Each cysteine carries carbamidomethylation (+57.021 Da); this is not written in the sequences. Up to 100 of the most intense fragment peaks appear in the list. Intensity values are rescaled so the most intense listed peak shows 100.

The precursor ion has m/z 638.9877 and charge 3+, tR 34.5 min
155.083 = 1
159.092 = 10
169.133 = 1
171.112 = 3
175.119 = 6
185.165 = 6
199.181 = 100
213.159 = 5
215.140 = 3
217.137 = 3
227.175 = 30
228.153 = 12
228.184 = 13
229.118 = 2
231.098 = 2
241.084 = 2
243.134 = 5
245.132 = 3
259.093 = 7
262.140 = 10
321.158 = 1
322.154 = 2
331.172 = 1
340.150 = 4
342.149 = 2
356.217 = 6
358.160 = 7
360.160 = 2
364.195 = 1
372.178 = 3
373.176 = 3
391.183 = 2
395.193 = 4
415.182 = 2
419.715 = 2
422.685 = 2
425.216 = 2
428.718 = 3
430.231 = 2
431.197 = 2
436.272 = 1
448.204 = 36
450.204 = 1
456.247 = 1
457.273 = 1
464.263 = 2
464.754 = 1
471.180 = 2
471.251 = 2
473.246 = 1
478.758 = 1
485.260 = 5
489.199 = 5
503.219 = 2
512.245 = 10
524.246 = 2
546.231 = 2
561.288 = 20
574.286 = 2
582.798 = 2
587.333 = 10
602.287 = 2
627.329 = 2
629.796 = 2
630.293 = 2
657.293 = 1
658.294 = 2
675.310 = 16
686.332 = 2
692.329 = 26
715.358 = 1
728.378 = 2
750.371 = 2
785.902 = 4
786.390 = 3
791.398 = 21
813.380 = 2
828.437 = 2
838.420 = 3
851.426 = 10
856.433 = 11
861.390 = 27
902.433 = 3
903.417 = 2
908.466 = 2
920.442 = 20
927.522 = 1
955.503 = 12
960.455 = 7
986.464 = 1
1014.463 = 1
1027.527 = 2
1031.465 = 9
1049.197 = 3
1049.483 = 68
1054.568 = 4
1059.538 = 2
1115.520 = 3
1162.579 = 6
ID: AVVGHYTQVVWYSSYR [99%]
Modified residues: none
Precursor error: -0.6 ppm
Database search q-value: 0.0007
Order not fixed by the main ion series: A1-V2, V3-H5, S14-Y15
Assigned peaks: 861.390 is y6; 675.310 is y5; 955.503 is b9; 856.433 is b8; 159.092 is immonium W; 512.245 is y4; 960.455 is y7; 175.119 is y1; 1054.568 is b10; 428.718 is b8^2; 171.112 is b2; 838.420 is b8-H2O; 728.378 is b7; 419.715 is b8-H2O^2; 422.685 is y6-NH3^2; 658.294 is y5-NH3; 431.197 is y6^2; 627.329 is b6; 1059.538 is y8; 464.263 is b5; 425.216 is y3; 828.437 is a8; 657.293 is y5-H2O; 321.158 is y2-NH3

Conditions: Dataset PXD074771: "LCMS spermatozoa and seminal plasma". Sample from Equus caballus. Paired proteomic comparison of seminal plasma and spermatozoa fractions obtained from the same ejaculates of adult stallions. The aim is to compare abundance-based functional specialization between the two semen compartments. Experimental condition: material: spermatozoa (semen pellet). Proteolysis: trypsin. The instrument was Q Exactive HF, and the fragmentation method was HCD.